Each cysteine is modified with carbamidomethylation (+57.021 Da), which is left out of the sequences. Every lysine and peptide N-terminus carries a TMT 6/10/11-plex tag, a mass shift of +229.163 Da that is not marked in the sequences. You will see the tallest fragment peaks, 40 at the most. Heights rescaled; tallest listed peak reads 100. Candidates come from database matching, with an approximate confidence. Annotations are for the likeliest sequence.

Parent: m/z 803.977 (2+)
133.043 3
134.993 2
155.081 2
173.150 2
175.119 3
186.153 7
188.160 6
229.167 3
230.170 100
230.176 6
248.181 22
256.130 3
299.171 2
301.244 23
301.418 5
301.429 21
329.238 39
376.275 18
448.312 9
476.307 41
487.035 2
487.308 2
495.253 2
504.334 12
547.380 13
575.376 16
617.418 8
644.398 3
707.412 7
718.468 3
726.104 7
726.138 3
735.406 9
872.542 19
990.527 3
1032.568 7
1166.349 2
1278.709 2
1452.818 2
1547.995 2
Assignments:
376.28: y(1) +K
504.33: y(2) +Q
617.42: y(3) +L
718.47: y(4) +T
872.54: y(6) +PG
1032.57: y(7) +C
1278.71: y(9) +FV
329.24: b(1) +V
476.31: b(2) +F
575.38: b(3) +V
735.41: b(4) +C
990.53: b(7) +PGT
487.31: y(2)-NH3
301.24: a(1)
448.31: a(2)
547.38: a(3)
707.41: a(4)
155.08: PG internal
256.13: PGT internal
133.04: immonium C(cam)
230.17: cleaved tag
Potential peptides:
* VFVCPGTLQK: firm
Explained intensity: 77%; Backbone bonds with an ion: 8 of 9; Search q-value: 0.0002; Protein: Adhesion G protein-coupled receptor L1 (Adgrl1, E9Q3V9); Organism: Mus musculus; Observed mass: 1605.939 Da; Order not fixed by the main ion series: P5-G6

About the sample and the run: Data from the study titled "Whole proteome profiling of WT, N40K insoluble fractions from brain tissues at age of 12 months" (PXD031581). The sample under study is from Mus musculus. Conditions of this sample: run type: fraction series; material: hippocampus; time: 12 months of age; extract: RIPA-insoluble fraction (8 M urea, 2% SDS); tmt mix: wild type and N40K transgenic; fraction: 36. Proteins were proteolysed with trypsin. The fragmentation method was HCD, and the measurements were made on Q Exactive HF.